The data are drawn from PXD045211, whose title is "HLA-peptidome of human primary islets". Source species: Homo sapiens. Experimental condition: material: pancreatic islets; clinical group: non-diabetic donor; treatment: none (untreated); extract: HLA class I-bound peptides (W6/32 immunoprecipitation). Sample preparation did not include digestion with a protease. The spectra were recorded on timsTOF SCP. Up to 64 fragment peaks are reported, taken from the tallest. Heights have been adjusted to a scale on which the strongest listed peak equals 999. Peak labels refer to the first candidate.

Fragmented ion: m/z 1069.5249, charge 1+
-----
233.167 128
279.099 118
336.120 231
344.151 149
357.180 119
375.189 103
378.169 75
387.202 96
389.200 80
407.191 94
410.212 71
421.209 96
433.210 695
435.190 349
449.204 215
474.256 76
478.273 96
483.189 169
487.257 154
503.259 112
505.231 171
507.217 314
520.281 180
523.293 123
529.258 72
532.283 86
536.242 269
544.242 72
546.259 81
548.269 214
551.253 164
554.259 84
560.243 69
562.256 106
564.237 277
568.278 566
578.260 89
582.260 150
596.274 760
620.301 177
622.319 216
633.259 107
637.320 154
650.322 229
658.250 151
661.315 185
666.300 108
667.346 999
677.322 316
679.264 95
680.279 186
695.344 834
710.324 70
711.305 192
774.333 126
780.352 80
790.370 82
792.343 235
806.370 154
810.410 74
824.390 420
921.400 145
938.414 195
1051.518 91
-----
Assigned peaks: 233.167 is a2; 336.120 is int. GDY; 357.180 is y3-H2O; 375.189 is y3; 378.169 is int. DYV; 433.210 is b4; 435.190 is int. GDYV; 449.204 is int. LGDY; 474.256 is y4; 507.217 is int. DYVE; 568.278 is a5; 578.260 is b5-H2O; 596.274 is b5; 620.301 is y5-NH3; 637.320 is y5; 667.346 is a6; 677.322 is b6-H2O; 695.344 is b6; 792.343 is y7-NH3; 806.370 is b7-H2O; 824.390 is b7; 921.400 is b8-NH3; 1051.518 is precursor-H2O
Candidates: {"FLGDYVENL": "99%"}
PTMs: none
Share of listed intensity explained: 57%
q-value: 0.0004
From protein: Intermembrane lipid transfer protein VPS13C (VPS13C, Q709C8)
Location: 14-22
Taxon: Homo sapiens
Precursor neutral mass: 1068.518 Da
Order not fixed by the main ion series: F1-D4, N8-L9